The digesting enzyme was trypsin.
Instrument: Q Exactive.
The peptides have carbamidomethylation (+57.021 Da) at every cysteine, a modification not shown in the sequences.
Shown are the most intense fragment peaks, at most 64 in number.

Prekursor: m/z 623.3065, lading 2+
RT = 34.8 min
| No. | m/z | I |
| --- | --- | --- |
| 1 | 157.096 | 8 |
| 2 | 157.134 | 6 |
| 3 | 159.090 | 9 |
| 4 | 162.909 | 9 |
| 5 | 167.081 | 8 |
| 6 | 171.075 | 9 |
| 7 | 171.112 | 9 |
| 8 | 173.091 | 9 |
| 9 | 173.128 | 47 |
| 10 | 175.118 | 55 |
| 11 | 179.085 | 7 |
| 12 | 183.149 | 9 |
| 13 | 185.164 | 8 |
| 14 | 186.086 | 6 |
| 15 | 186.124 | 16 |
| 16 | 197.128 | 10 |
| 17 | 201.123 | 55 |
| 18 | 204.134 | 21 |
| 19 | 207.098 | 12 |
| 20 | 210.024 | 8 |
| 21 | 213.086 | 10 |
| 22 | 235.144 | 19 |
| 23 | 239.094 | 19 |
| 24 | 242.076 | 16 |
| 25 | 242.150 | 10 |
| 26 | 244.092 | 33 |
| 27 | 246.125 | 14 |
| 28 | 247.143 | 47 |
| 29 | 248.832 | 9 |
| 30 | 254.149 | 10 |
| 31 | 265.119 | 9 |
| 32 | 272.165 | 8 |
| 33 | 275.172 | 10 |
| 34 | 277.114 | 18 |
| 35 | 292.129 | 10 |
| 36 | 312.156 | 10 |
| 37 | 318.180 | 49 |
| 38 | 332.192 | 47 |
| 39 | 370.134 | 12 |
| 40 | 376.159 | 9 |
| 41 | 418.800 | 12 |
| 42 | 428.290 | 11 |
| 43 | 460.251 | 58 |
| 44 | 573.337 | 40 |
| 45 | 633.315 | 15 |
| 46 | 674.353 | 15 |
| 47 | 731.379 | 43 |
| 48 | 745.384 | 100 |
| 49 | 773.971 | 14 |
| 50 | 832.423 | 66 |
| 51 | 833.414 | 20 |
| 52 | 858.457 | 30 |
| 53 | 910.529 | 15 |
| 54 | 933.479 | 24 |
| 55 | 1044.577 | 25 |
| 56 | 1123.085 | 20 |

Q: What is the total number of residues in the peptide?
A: The peptide has 14 residues.

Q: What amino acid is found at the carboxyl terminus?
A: K = lysine.

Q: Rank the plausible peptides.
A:
1. GSDQLGDLGAGAGK [very high, 99%]

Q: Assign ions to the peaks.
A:
m/z 186.09: internal GAG
m/z 186.12: y2-H2O
m/z 204.13: y2
m/z 242.08: b3-H2O
m/z 242.15: internal LGA
m/z 275.17: y3
m/z 332.19: y4
m/z 370.13: b4-H2O
m/z 460.25: y6
m/z 573.34: y7
m/z 745.38: y9

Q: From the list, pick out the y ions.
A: y2, y3, y4, y6, y7 and y9.